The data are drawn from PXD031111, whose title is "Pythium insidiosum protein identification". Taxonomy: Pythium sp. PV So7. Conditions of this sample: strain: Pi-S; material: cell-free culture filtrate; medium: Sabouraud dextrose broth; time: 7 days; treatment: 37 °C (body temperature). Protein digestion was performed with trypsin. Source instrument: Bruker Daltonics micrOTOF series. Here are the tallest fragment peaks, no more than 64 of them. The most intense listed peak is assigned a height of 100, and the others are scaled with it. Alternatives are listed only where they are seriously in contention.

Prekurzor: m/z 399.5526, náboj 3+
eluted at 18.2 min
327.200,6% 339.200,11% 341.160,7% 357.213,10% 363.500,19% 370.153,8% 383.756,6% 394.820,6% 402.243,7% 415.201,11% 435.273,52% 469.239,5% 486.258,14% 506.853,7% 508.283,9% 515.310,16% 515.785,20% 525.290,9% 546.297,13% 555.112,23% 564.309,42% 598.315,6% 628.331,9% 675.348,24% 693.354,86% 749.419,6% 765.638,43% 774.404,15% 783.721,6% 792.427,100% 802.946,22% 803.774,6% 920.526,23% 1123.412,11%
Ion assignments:
| m/z | ion |
|---|---|
| 435.273 | y_3 |
| 564.309 | y_4 |
| 693.354 | y_5 |
| 792.427 | y_6 |
| 920.526 | y_7 |
| 525.290 | y_8^2 |
| 546.297 | y_4-H2O |
| 675.348 | y_5-H2O |
| 774.404 | y_6-H2O |
| 357.213 | EKV internal |
| 486.258 | EKVE internal |
Leading candidate: FEKVEEFIR
Estimated probability: 99%
Modified residues: none; Elemental formula: C56H85N13O16; Share of listed intensity explained: 59%; Bonds covered: 6 of 8; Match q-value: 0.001; Observed mass: 1195.636 Da